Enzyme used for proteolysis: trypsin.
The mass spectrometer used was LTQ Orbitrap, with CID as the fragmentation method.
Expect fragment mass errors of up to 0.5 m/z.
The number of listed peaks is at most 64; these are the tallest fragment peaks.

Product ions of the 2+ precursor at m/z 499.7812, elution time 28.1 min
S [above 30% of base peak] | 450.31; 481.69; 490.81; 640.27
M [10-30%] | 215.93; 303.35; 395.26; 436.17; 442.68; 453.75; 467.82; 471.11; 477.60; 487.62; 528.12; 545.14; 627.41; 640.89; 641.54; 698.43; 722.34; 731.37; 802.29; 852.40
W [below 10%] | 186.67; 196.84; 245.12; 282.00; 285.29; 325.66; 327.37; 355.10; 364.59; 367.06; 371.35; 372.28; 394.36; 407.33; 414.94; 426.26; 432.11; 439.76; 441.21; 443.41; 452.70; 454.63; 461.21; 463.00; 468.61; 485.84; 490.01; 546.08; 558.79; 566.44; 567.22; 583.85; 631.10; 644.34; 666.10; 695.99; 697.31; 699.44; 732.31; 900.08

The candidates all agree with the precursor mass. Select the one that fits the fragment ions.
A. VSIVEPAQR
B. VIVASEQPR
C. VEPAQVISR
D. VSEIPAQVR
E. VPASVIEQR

VPASVIEQR, option E. The counts of b and y ions that match are 7 for A, 1 for B, 1 for C, 3 for D and 12 for E.

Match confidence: 99%
Peak identities:
mz,ion
355.10,b4
432.11,y3
436.17,b5-H2O
450.31,y8 2+
490.81,parent-H2O 2+
528.12,y4-NH3
545.14,y4
546.08,y4 iso1
644.34,y5
731.37,y6
732.31,y6 iso1
802.29,y7